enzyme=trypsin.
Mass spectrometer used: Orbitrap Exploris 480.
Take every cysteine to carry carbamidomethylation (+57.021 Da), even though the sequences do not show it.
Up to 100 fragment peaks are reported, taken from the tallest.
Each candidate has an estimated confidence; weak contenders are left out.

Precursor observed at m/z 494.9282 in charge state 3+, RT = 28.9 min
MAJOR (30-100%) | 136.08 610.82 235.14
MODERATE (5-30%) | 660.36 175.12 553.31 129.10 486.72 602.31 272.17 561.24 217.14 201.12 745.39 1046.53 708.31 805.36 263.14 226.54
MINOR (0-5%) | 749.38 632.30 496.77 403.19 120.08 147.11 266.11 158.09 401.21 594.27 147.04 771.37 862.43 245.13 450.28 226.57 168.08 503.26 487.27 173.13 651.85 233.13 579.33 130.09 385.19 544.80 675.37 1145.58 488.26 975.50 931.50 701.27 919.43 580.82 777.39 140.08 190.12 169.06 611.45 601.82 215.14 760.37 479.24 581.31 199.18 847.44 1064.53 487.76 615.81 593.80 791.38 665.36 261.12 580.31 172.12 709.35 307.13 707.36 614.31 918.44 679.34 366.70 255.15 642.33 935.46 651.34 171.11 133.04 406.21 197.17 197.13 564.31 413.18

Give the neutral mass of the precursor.
Taking the proton mass 1.00728 off the m/z and then multiplying by 3 gives 1481.763 Da.

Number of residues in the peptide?
11 residues.

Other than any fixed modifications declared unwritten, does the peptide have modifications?
Nope.

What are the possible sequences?
YVDIQREEFKR
Reliability: confident, 99%
Close rivals: none found

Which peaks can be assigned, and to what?
120.08: immonium F; 136.08: immonium Y; 158.09: y(1)-NH3; 175.12: y(1); 235.14: a(2); 245.13: b(2)-H2O; 263.14: b(2); 450.28: y(3); 487.76: y(7)-H2O 2+; 488.26: y(7)-NH3 2+; 496.77: y(7) 2+; 544.80: y(8)-NH3 2+; 553.31: y(8) 2+; 579.33: y(4); 601.82: y(9)-H2O 2+; 602.31: y(9)-NH3 2+; 610.82: y(9) 2+; 651.85: y(10)-NH3 2+; 660.36: y(10) 2+; 847.44: y(6)-NH3; 975.50: y(7)-NH3

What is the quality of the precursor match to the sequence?
Calculated m/z 494.9282 implies an error of +0.1 ppm.

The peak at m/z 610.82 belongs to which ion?
The peak at m/z 610.82 is y(9) 2+: the last 9 residues (DIQREEFKR), charge 2+.